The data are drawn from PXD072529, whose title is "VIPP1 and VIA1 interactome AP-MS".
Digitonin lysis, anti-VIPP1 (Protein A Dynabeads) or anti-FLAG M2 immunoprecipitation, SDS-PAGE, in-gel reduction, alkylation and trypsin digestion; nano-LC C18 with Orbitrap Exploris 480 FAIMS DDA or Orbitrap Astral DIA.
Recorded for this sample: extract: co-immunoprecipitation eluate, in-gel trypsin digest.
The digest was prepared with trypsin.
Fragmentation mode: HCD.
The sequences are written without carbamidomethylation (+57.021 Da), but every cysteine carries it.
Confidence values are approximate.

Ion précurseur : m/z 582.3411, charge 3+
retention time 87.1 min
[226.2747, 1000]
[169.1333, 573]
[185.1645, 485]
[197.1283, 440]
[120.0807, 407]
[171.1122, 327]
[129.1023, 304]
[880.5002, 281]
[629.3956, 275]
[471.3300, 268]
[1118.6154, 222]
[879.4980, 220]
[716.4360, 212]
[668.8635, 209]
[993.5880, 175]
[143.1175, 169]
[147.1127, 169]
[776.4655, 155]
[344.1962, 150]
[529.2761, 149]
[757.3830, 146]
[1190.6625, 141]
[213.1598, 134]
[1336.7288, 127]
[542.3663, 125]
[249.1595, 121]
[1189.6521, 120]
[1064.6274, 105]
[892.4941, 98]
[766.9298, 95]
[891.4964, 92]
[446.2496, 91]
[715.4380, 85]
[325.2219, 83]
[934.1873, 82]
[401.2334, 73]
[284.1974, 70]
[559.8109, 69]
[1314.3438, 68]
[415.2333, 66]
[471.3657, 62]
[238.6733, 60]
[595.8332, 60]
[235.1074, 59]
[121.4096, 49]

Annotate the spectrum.
- y1, 147.1127
- y4, 471.3300
- y5, 542.3663
- y6, 629.3956
- y7, 776.4655
- y8, 891.4964
- y8^2+, 446.2496
- y11, 1118.6154
- y11^2+, 559.8109
- y12, 1189.6521
- y13, 1336.7288
- y13^2+, 668.8635
- y15^2+, 766.9298
- b2, 213.1598
- y1-H2O, 129.1023
- a2, 185.1645
- PVK internal, 325.2219
- PVF internal, 344.1962
- PVFA internal, 415.2333
- PVFAGG internal, 529.2761
- imm. F, 120.0807
- y8 iso1, 892.4941
- y12 iso1, 1190.6625

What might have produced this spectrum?
VIPVFAGGLDFSAPVKK
Confidence in the match: fairly high, 90%
Also possible: -

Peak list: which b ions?
b2.

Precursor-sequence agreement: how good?
Against the calculated m/z of 582.3381, the error is +5.2 ppm.

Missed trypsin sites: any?
1, namely after K16.